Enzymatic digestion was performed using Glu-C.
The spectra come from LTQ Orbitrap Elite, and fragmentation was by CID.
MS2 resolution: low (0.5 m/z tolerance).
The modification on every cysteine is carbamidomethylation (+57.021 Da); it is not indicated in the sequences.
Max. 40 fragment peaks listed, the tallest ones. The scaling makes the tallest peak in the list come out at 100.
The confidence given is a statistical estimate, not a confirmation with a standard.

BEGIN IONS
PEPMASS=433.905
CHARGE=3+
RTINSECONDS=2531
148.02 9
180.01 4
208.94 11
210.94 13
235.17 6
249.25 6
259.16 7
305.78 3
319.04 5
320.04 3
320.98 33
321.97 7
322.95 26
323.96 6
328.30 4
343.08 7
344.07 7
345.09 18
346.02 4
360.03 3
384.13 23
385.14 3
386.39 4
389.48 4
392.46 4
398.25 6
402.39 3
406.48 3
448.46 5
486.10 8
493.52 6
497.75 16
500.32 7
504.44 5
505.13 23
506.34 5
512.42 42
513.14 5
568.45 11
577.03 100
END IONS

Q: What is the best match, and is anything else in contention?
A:
* RQVILREQEE (0.99)

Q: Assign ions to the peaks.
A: 577.03 b9(2+), 512.42 b8(2+), 384.13 b3, 148.02 y1, 385.14 b3 13C, 305.78 b5(2+)